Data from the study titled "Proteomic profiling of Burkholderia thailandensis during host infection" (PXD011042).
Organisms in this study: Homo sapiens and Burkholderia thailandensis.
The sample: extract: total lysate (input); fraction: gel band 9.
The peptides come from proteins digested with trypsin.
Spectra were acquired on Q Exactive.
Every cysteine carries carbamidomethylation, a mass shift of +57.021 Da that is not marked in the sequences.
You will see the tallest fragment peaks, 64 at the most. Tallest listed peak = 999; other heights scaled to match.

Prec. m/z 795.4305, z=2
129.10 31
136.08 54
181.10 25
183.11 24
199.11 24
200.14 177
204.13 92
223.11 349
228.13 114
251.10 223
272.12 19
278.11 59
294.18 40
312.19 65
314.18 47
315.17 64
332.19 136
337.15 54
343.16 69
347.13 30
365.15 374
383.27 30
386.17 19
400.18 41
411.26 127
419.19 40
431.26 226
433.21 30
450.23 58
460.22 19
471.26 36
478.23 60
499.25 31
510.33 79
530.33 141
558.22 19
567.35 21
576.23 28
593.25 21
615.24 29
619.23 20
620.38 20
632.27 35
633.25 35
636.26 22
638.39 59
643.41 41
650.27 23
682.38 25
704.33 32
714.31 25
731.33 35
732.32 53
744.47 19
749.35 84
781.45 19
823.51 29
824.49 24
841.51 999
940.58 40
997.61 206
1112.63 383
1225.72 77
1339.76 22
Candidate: SYNIDGVPTIVVQGK
Estimated probability: 99%
Other candidates: none
Formula: C71H116N18O23; Calculated mass: 1588.8461 Da; Mass error: +0.2 ppm; Share of listed intensity explained: 92%; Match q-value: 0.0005; Protein: Thiol:disulfide interchange protein (C7S16_3149, A0AAW9D4P2); Neutral mass: 1588.846 Da
Peaks accounted for:
ion	m/z
y2	204.13
y3	332.19
y4	431.26
y5	530.33
y6	643.41
y7	744.47
y8	841.51
y9	940.58
y10	997.61
y11	1112.63
y12	1225.72
y13	1339.76
b2	251.10
b3	365.15
b4	478.23
b5	593.25
b6	650.27
b7	749.35
y1-18	129.10
y3-18	314.18
y3-17	315.17
y8-18	823.51
y8-17	824.49
b3-18	347.13
b4-18	460.22
b5-17	576.23
b6-18	632.27
b6-17	633.25
b7-18	731.33
b7-17	732.32
a2	223.11
a3	337.15
a4	450.23
int PT-18	181.10
int PT	199.11
int NI-28	200.14
int NI	228.13
int DGV	272.12
int YN	278.11
int PTI-18	294.18
int PTI	312.19
int NID	343.16
int NIDG	400.18
int VPTI	411.26
int PTIVV	510.33
int PTIVVQ	638.39
Imm-Y	136.08